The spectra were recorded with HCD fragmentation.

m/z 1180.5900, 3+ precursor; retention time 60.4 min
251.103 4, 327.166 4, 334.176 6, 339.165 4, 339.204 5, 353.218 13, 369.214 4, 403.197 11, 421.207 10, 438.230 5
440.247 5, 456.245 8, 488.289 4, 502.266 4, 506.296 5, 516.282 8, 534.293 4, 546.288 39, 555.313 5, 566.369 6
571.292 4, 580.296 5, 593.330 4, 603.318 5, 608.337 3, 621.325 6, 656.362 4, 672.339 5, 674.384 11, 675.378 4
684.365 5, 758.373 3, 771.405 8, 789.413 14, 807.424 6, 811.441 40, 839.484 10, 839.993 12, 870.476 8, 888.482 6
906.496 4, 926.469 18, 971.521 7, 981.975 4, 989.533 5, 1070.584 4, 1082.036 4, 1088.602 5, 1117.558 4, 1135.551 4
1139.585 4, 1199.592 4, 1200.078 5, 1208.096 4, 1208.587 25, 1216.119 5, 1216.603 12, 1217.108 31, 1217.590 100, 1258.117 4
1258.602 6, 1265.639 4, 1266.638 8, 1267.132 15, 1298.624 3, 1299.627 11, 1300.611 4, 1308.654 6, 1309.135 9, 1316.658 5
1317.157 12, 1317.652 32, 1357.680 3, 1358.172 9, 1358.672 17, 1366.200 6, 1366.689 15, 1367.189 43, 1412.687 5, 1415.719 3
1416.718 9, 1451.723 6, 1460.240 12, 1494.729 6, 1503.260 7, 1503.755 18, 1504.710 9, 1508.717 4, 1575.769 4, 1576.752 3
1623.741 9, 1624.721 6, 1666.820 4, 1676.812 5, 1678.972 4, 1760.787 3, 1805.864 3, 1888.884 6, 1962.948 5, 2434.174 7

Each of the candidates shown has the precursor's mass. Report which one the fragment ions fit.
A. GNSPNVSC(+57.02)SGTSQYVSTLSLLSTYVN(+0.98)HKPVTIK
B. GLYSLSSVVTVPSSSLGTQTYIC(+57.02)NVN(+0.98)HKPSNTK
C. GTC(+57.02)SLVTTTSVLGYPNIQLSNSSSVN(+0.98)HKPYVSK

Select B (GLYSLSSVVTVPSSSLGTQTYIC(+57.02)NVN(+0.98)HKPSNTK).

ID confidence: 99%
Annotation: internal YS = 251.103, b3 = 334.176, b4-H2O = 403.197, b4 = 421.207, a5 = 506.296, b5-H2O = 516.282, b5 = 534.293, y5 = 546.288, a6 = 593.330, b6-H2O = 603.318, b6 = 621.325, y6-H2O = 656.362, y6 = 674.384, b8-H2O = 789.413, b8 = 807.424, y7 = 811.441, b9-H2O = 888.482, b9 = 906.496, y8 = 926.469, y17++ = 981.975, b10-H2O = 989.533, y19++ = 1082.036, b11-H2O = 1088.602, y10 = 1139.585, y22-H2O++ = 1208.587, y22++ = 1217.590, y23-H2O++ = 1258.117, y23-NH3++ = 1258.602, y23++ = 1267.132, y11 = 1299.627, y24-H2O++ = 1308.654, y24-NH3++ = 1309.135, y24++ = 1317.652, y25-H2O++ = 1358.172, y25-NH3++ = 1358.672, y25++ = 1367.189, y12 = 1412.687, y26++ = 1416.718, y27-NH3++ = 1451.723, y27++ = 1460.240, y28-H2O++ = 1494.729, y28++ = 1503.755, y13 = 1575.769, y14 = 1676.812, y16-NH3 = 1888.884, y17 = 1962.948, y22 = 2434.174